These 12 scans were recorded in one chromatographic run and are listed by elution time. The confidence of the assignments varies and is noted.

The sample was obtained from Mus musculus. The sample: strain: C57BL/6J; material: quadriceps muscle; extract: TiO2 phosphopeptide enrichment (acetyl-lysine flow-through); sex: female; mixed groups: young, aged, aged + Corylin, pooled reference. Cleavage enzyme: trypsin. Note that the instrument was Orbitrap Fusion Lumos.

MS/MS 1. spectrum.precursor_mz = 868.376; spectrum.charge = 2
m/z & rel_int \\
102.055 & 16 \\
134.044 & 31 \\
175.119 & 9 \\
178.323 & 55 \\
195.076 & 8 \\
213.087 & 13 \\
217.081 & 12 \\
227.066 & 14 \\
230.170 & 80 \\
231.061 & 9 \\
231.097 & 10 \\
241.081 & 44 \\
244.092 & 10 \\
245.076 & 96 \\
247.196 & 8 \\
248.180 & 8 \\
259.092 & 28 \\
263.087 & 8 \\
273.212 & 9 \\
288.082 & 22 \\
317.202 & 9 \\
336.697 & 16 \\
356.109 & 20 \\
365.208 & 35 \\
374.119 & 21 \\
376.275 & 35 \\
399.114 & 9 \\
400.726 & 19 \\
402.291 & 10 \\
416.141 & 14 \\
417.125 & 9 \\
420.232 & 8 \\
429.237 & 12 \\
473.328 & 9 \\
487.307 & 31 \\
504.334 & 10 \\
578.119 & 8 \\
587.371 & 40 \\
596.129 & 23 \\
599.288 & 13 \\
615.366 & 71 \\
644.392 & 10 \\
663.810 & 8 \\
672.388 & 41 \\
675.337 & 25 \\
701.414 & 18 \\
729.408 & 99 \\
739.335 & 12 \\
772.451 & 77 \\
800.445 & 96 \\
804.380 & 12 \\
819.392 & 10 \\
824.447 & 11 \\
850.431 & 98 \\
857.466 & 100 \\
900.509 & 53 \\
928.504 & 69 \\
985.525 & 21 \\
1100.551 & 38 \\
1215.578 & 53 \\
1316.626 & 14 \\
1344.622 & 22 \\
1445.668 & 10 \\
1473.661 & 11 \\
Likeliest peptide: [TMT6plex]-K[Lactyl]GQGGAGAGDDEEED (prob. 75%)
What each peak is:
857.466,b7
729.408,b5
245.076,y2-H2O
800.445,b6
230.170,cleaved tag
772.451,a6
615.366,b3
928.504,b8
900.509,a8
1215.578,b11
241.081,internal EE-H2O
672.388,b4
587.371,a3
1100.551,b10
487.307,b2
134.044,y1
259.092,internal EE
288.082,internal GDD
1344.622,b12
985.525,b9
374.119,y3-H2O
701.414,a5
102.055,imm(E)
1316.626,a12
599.288,b11-H2O++
429.237,b7++
1473.661,b13
402.291,a1
644.392,a4
1445.668,a13
244.092,internal AGD
231.097,internal EE-CO
417.125,internal GDDE
231.061,internal DD
663.810,b12-H2O++
263.087,y2
420.232,b7-H2O++

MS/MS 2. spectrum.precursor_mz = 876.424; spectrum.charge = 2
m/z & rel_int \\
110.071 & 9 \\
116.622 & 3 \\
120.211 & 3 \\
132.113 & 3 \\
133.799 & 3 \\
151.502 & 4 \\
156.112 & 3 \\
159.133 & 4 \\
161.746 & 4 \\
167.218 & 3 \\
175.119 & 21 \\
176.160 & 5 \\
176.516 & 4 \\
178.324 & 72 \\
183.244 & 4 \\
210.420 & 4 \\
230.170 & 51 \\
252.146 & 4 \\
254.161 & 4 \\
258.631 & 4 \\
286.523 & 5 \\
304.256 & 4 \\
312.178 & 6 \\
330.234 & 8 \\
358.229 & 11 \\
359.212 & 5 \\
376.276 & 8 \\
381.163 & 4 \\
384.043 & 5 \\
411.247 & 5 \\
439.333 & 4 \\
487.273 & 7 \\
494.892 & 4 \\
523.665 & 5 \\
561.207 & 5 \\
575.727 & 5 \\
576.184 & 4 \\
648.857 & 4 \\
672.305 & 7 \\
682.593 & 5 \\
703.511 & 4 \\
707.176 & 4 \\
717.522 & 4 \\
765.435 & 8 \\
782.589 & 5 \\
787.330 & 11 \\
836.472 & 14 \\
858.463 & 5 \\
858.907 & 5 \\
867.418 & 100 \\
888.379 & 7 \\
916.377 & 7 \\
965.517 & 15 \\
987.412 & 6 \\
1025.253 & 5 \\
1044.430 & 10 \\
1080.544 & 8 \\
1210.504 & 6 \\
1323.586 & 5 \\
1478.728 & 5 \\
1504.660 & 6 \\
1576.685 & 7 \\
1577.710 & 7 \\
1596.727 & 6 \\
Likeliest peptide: [TMT6plex]-QEYDEAGPSIVHR with a sodium ion in place of a proton (+21.982 Da); the site is not settled (prob. 90%)
What each peak is:
867.418,precursor-H2O++
230.170,cleaved tag
175.119,y1
965.517,y9
836.472,y8
358.229,b1
787.330,b4
1044.430,b7
110.071,imm(H)
1080.544,y10
330.234,a1
765.435,y7
672.305,b3
1577.710,b12
916.377,b5
987.412,b6
312.178,y2
1210.504,b9-H2O
1323.586,b10-H2O
411.247,y3

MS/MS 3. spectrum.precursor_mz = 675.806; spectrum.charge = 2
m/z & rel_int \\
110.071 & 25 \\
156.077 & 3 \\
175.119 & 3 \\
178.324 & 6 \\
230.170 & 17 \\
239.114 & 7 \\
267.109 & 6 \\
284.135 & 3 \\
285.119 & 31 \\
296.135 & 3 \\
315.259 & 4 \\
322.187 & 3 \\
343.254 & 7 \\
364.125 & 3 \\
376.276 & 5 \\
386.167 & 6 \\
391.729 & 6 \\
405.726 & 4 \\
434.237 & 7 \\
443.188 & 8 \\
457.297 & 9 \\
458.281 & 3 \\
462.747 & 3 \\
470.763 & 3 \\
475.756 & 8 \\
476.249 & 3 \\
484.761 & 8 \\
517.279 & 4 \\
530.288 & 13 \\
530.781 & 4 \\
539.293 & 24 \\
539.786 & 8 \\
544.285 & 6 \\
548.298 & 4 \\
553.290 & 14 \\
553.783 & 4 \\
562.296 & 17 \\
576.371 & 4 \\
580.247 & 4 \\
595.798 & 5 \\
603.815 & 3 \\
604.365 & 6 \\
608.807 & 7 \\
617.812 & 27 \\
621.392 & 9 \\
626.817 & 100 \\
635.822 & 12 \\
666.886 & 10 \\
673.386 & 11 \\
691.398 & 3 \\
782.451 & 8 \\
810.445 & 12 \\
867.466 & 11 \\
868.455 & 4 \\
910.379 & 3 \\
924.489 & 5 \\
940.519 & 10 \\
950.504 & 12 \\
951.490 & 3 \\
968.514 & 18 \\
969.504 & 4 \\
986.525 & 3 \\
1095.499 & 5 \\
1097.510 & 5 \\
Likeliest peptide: [TMT6plex]-LNFS[Phospho]HGTHE (prob. 99%)
Protein match: Pyruvate kinase PKM (Pkm, P52480); Location: 74-82
What each peak is:
626.817,precursor-H3PO4++
285.119,y2
110.071,imm(H)
968.514,b7-H3PO4
230.170,cleaved tag
553.290,b8-H3PO4++
810.445,b5-H3PO4
867.466,b6-H3PO4
673.386,b4-H3PO4
457.297,b2
443.188,y4
484.761,b7-H3PO4++
434.237,b6-H3PO4++
343.254,b1
239.114,internal TH
267.109,y2-H2O
386.167,y3
604.365,b3
576.371,a3
315.259,a1
405.726,b5-H3PO4++
580.247,y5
296.135,internal HGT
910.379,y8-H3PO4

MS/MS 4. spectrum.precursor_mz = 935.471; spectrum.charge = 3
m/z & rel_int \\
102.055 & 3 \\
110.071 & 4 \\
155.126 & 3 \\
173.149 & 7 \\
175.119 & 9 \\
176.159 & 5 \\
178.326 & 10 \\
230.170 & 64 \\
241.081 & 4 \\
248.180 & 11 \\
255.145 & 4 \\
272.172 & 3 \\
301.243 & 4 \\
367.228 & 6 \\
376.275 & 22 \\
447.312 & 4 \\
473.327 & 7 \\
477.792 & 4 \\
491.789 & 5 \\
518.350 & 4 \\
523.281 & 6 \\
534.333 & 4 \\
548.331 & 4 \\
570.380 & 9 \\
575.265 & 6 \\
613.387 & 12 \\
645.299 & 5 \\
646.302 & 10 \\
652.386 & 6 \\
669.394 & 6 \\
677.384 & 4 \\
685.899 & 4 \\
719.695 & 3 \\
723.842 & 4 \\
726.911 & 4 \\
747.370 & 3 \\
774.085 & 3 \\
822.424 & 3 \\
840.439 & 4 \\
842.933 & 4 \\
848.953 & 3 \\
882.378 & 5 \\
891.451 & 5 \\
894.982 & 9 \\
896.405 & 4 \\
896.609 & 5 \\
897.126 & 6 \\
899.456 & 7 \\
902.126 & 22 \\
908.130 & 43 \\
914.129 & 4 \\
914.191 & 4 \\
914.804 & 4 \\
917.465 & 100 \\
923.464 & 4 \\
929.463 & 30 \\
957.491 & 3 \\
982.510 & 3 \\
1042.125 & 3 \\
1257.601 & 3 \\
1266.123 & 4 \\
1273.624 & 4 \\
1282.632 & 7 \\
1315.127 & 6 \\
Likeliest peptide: [TMT6plex]-HK[TMT6plex]EELLEN[Deamidated]EDEQNS[Phospho]PPK[TMT6plex] (prob. 75%) or [TMT6plex]-HK[TMT6plex]EELLENEDEQNS[Phospho]PPK[TMT6plex] isolated at M+1 (prob. 5%)
Protein match: Sister chromatid cohesion protein PDS5 homolog B (Pds5b, Q4VA53); Location: 1268-1284
What each peak is, assuming the first:
230.170,cleaved tag
929.463,precursor-H2O+++
376.275,y1
570.380,y3
473.327,y2
367.228,b1
669.394,b7++
491.789,b4++
726.911,b8++
548.331,b5++
110.071,imm(H)
102.055,imm(E)

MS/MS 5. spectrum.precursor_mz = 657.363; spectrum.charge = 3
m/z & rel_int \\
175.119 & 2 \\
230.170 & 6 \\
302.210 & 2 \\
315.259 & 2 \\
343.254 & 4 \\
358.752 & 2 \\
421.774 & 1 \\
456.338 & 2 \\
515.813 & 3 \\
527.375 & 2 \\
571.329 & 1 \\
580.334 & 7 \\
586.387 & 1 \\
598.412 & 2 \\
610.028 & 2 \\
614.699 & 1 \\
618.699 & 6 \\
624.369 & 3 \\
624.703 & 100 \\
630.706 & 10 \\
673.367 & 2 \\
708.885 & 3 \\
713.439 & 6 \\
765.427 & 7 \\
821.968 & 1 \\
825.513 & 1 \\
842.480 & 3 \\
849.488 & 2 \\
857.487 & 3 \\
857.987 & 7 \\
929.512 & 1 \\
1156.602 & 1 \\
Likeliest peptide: [TMT6plex]-ILAADESTGS[Phospho]IAK[TMT6plex]R (prob. 90%) or [TMT6plex]-ILAADEST[Phospho]GSIAK[TMT6plex]R (prob. 5%)
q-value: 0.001
What each peak is, assuming the first:
624.703,precursor-H3PO4+++
580.334,y9-H3PO4++
765.427,y13-H3PO4++
230.170,cleaved tag
713.439,b5
343.254,b1
515.813,y8-H3PO4++
708.885,y12-H3PO4++
842.480,b6
358.752,y4++
456.338,b2
175.119,y1
527.375,b3
315.259,a1
302.210,y3++
598.412,b4
849.488,b13-H3PO4++
673.367,y11-H3PO4++
1156.602,b10-H3PO4
586.387,y3-NH3
929.512,b7
421.774,y6-H3PO4++

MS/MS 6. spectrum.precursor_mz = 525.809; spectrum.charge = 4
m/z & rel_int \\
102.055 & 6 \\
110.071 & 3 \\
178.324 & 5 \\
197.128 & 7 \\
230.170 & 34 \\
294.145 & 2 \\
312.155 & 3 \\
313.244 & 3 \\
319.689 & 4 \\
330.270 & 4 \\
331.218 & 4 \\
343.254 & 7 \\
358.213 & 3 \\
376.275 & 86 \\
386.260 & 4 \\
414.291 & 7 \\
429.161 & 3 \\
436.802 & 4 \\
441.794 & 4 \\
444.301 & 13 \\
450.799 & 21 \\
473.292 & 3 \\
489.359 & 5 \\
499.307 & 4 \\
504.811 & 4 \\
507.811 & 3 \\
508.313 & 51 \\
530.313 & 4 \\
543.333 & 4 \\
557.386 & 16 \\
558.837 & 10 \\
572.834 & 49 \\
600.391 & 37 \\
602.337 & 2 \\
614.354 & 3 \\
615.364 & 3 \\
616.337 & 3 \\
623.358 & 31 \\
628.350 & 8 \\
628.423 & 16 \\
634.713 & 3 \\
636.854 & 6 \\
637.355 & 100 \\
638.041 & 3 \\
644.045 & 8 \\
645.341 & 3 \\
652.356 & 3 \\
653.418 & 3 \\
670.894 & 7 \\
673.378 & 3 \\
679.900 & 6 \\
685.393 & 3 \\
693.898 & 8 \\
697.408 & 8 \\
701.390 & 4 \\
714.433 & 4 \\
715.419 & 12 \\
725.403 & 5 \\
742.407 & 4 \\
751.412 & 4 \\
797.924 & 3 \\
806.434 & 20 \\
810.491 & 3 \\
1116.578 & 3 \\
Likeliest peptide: [TMT6plex]-IAEK[TMT6plex]DEEID[Dehydrated]QLK[TMT6plex] (prob. 90%)
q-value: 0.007
What each peak is:
637.355,b7++
376.275,y1
508.313,b5++
572.834,b6++
600.391,y3-NH3
230.170,cleaved tag
450.799,b4++
806.434,b10++
693.898,b8++
628.350,b7-H2O++
697.408,y4-NH3
343.254,b1
414.291,b2
102.055,imm(E)
489.359,y2
714.433,y4
499.307,b5-H2O++
543.333,b3
742.407,b9++
441.794,b4-H2O++
797.924,b10-NH3++
810.491,y5-NH3
473.292,internal K[TMT6plex]D
602.337,internal EK[TMT6plex]D

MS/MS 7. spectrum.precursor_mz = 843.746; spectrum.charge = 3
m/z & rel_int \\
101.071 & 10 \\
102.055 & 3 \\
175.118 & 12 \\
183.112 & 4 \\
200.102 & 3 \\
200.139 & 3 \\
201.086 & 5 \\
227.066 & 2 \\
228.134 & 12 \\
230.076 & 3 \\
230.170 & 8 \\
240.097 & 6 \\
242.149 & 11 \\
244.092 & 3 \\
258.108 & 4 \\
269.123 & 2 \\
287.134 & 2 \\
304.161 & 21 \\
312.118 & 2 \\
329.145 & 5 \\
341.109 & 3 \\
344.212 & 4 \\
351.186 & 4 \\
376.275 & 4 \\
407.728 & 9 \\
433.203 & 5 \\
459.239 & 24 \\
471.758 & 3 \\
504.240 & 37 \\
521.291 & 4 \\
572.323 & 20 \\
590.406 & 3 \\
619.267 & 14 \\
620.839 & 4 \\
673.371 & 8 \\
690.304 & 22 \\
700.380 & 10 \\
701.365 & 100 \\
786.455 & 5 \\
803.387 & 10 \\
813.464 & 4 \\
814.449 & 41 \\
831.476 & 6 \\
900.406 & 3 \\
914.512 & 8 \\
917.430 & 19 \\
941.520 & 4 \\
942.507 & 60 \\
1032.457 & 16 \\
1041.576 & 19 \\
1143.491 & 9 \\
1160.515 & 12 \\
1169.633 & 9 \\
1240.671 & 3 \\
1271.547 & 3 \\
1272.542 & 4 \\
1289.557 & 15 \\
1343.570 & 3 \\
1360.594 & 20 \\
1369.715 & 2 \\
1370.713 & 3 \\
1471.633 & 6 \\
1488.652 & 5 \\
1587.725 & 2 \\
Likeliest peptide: [TMT6plex]-NDLQ[Deamidated]LQVQAEQDNLADAEER (prob. 99%)
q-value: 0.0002; Protein match: Myosin-7 (Myh7, Q91Z83); Location: 885-904
What each peak is:
701.365,b4
942.507,b6
814.449,b5
504.240,y4
459.239,b2
690.304,y6
304.161,y2
572.323,b3
1360.594,y12
917.430,y8
1041.576,b7
1032.457,y9
1289.557,y11
619.267,y5
175.118,y1
1160.515,y10
228.134,internal QV
242.149,internal LQ
803.387,y7
101.071,imm(Q)
1143.491,y10-NH3
1169.633,b8
673.371,a4
914.512,a6
230.170,cleaved tag
240.097,internal EQ-H2O
1471.633,y13-NH3
433.203,y3
786.455,a5
1488.652,y13
201.086,internal AE
329.145,internal QAE
344.212,b1
258.108,internal EQ
1272.542,y11-NH3
1370.713,b10 isotope
102.055,imm(E)
1240.671,b9
200.102,internal QA
1343.570,y12-NH3
900.406,y8-NH3
1271.547,y11-H2O
200.139,internal QV-CO
244.092,internal QD
230.076,internal DN
287.134,y2-NH3
1587.725,y14
1369.715,b10

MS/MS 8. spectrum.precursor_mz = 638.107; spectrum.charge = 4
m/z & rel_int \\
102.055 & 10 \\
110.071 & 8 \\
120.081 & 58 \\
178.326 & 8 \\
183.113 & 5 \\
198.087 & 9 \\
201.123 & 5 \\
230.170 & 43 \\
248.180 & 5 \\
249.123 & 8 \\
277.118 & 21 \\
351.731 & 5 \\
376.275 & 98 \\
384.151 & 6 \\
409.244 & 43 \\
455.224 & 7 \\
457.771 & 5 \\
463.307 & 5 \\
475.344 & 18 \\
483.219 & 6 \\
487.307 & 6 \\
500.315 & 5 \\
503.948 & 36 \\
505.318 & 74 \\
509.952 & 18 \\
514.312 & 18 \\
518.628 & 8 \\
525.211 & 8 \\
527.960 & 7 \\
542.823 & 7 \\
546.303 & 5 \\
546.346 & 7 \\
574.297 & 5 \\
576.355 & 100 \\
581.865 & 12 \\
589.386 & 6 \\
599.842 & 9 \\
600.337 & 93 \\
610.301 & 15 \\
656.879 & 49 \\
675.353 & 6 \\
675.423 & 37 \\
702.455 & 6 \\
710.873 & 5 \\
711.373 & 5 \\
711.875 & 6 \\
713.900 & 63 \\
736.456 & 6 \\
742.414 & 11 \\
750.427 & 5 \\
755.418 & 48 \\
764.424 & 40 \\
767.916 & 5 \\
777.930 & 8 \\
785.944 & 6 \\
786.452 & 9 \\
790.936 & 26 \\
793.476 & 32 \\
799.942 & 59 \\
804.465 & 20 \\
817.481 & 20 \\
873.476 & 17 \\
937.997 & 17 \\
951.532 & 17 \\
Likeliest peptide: [TMT6plex]-K[TMT6plex]DDPIGN[Deamidated]LNTAFEVAEK[TMT6plex] (prob. 98%)
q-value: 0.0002; Protein match: Alpha-actinin-3 (Actn3, O88990); Location: 211-227
What each peak is:
576.355,y3
376.275,y1
600.337,b7++
505.318,y2
713.900,b9++
799.942,b11++
120.081,imm(F)
656.879,b8++
755.418,b10-H2O++
230.170,cleaved tag
409.244,b3++
764.424,b10++
675.423,y4
790.936,b11-H2O++
277.118,internal FE
817.481,b3
804.465,y5
514.312,b5++
951.532,y6
873.476,b12++
937.997,b13++
102.055,imm(E)
786.452,y5-H2O
249.123,internal FE-CO
542.823,b6++
487.307,y2-H2O
702.455,b2
457.771,b4++
351.731,b2++

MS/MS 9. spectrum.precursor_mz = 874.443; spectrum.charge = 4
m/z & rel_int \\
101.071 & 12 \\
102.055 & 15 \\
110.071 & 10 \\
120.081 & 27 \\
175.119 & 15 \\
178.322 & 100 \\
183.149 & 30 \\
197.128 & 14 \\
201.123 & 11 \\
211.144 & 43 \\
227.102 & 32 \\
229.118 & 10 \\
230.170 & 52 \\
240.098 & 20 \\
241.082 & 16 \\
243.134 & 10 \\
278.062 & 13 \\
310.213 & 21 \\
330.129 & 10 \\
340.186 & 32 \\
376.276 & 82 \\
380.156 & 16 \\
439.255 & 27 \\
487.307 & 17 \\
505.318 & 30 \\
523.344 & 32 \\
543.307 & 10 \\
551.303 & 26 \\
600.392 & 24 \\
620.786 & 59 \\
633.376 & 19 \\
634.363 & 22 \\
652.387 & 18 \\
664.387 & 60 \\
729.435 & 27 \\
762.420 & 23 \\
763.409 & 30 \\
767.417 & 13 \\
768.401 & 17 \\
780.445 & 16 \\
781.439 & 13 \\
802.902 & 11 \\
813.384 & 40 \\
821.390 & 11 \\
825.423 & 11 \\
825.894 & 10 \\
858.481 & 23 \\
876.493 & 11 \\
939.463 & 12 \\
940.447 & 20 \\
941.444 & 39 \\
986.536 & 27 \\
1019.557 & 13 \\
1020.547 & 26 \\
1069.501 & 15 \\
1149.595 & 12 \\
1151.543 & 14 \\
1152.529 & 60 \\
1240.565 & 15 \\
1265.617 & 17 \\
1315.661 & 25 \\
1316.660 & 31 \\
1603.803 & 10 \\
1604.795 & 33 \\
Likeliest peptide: [TMT6plex]-YASIC[Methylthio]QQNGIVPIVEPEILPDGDHDLK[Succinyl]R (prob. 40%)
What each peak is:
664.387,b4
1152.529,y9
230.170,cleaved tag
813.384,b5
941.444,b6
1604.795,y13
340.186,internal PEI
439.255,internal PIVE
551.303,b3
310.213,internal IVP
940.447,y7
1265.617,y10
768.401,y5
175.119,y1
102.055,imm(E)
1240.565,b9
1069.501,b7
101.071,imm(Q)
802.902,y13++
110.071,imm(H)

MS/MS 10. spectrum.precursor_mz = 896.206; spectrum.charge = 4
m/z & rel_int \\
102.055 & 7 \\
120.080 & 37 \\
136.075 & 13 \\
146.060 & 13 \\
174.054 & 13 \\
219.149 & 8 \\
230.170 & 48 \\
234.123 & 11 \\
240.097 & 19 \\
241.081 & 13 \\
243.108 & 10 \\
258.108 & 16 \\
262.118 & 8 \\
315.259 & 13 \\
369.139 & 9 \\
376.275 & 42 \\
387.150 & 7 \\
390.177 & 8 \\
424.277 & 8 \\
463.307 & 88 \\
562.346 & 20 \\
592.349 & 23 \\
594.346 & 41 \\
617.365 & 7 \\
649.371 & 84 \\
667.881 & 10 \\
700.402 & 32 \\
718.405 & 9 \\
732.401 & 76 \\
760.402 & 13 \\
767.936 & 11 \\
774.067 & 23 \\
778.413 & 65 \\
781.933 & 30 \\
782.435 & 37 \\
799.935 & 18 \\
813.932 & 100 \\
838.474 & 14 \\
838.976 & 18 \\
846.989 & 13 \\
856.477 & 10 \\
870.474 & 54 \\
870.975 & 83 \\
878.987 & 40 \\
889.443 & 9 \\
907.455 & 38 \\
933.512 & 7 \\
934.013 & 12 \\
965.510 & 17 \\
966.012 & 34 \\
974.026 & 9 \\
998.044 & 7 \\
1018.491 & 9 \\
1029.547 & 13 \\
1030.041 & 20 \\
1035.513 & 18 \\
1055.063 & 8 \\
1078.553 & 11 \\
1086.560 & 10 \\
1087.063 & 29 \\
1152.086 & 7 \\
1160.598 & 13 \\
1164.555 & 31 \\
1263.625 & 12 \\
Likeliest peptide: [TMT6plex]-IM[Oxidation]K[TMT6plex]PQDFEYIW[Trp->Kynurenin]QNFVEQEEGESK[TMT6plex] (prob. 90%)
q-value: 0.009; Protein match: C->U-editing enzyme APOBEC-2 (Apobec2, Q9WV35); Location: 178-200
What each peak is:
813.932,b9++
463.307,y2
649.371,y4
870.975,b10++ isotope
732.401,b8++
778.413,y5
870.474,b10++
230.170,cleaved tag
376.275,y1
594.346,b6++
907.455,y6
120.080,imm(F)
966.012,b11++ isotope
1164.555,y8
592.349,y3
1030.041,b12++ isotope
240.097,internal EQ-H2O
1035.513,y7
965.510,b11++
258.108,internal EQ
315.259,a1
1029.547,b12++
136.075,imm(Y)
760.402,y5-H2O
1263.625,y9
234.123,internal NF-CO
1086.560,b13++
667.881,b7++
243.108,internal QN
369.139,internal EQE-H2O
1018.491,y7-NH3
889.443,y6-H2O
424.277,b3++
262.118,internal NF
390.177,internal QNF
102.055,imm(E)
387.150,internal EQE

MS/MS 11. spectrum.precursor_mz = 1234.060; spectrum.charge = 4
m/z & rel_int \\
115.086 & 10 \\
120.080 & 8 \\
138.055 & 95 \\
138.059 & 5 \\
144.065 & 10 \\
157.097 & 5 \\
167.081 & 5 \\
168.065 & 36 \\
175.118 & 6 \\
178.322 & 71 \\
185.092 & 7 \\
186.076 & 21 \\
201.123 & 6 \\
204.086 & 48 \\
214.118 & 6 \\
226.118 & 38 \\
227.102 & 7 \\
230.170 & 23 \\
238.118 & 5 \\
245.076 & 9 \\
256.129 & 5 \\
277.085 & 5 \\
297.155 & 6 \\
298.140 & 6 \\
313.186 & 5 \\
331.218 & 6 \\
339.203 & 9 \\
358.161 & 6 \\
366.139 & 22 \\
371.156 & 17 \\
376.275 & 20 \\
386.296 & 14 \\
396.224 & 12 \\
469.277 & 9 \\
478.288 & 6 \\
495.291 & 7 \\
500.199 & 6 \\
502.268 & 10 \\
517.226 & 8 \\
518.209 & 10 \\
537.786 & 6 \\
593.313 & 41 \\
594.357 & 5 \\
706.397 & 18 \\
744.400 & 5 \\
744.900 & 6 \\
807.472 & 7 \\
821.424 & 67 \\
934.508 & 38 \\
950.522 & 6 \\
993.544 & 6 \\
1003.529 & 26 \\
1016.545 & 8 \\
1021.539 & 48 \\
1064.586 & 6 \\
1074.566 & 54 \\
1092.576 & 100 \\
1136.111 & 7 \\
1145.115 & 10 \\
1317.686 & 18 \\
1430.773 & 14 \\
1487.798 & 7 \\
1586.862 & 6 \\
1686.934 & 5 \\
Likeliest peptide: unidentified

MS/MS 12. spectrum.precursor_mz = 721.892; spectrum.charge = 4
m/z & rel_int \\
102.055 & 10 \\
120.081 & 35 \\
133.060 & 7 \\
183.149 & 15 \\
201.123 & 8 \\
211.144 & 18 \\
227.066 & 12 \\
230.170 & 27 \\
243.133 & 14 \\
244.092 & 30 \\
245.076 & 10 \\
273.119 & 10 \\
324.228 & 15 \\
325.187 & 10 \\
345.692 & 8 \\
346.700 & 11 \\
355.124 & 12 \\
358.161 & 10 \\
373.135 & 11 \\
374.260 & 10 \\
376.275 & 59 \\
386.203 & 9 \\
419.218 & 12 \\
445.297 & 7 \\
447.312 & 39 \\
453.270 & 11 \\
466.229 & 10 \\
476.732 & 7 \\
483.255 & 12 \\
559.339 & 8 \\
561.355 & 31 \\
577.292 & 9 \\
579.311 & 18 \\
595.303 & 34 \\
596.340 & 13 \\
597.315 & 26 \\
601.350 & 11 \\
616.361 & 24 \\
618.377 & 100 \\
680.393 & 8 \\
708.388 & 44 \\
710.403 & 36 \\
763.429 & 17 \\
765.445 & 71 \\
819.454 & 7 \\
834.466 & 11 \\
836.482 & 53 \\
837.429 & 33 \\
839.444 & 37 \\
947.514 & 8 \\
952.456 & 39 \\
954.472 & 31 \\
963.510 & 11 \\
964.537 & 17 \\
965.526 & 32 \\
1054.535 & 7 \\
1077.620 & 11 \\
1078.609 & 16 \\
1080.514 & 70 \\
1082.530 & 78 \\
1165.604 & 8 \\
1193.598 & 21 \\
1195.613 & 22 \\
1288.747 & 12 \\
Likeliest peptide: [TMT6plex]-RDVMQQILEAT[Phospho]PLLEAFGNAK[TMT6plex] isolated at M+2 (prob. 90%) or [TMT6plex]-GFAS[Phospho]GVEQIILGAGPVLEAFGNAK[TMT6plex] isolated at M+1 (prob. 10%)
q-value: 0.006; Protein match: Myosin XVA (Myo15a, F6VXK7); Location: 157-177
What each peak is, assuming the first:
618.377,y4
765.445,y5
376.275,y1
836.482,y6
447.312,y2
120.081,imm(F)
965.526,y7
561.355,y3
230.170,cleaved tag
1078.609,y8
324.228,internal PLL
1288.747,y10
601.350,y4-NH3
453.270,internal PLLE
102.055,imm(E)
947.514,y7-H2O
819.454,y6-NH3